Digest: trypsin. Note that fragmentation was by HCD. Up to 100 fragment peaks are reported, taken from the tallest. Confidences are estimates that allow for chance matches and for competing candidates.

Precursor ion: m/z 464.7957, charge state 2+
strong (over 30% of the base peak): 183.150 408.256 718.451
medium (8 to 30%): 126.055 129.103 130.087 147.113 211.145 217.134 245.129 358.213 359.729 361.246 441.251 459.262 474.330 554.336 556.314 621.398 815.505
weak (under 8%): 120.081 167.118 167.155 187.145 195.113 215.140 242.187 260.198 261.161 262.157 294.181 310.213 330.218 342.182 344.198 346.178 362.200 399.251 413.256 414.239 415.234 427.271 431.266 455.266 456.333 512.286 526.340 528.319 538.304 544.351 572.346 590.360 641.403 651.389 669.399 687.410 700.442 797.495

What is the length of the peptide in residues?
Number of residues: 8.

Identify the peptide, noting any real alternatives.
1. LPPFLTLK 99%

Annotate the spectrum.
147.113 = y(1) +K, 260.198 = y(2) +L, 361.246 = y(3) +T, 474.330 = y(4) +L, 621.398 = y(5) +F, 718.451 = y(6) +P, 359.729 = y(6)^2+, 815.505 = y(7) +P, 408.256 = y(7)^2+, 211.145 = b(2) +LP, 455.266 = b(4) +PF, 669.399 = b(6) +LT, 129.103 = y(1)-H2O, 130.087 = y(1)-NH3, 242.187 = y(2)-H2O, 700.442 = y(6)-H2O, 797.495 = y(7)-H2O, 399.251 = y(7)-H2O^2+, 651.389 = b(6)-H2O, 183.150 = a(2), 427.271 = a(4), 641.403 = a(6), 167.118 = internal PP-CO, 187.145 = internal LT-CO, 195.113 = internal PP, 215.140 = internal LT, 217.134 = internal PF-CO, 245.129 = internal PF, 261.161 = internal FL, 342.182 = internal PPF, 358.213 = internal PFL, 459.262 = internal PFLT, 556.314 = internal PPFLT, 572.346 = internal PFLTL, 120.081 = imm F

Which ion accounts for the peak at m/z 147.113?
m/z 147.113 is due to y(1), that is, the last residue (K), charge 1+.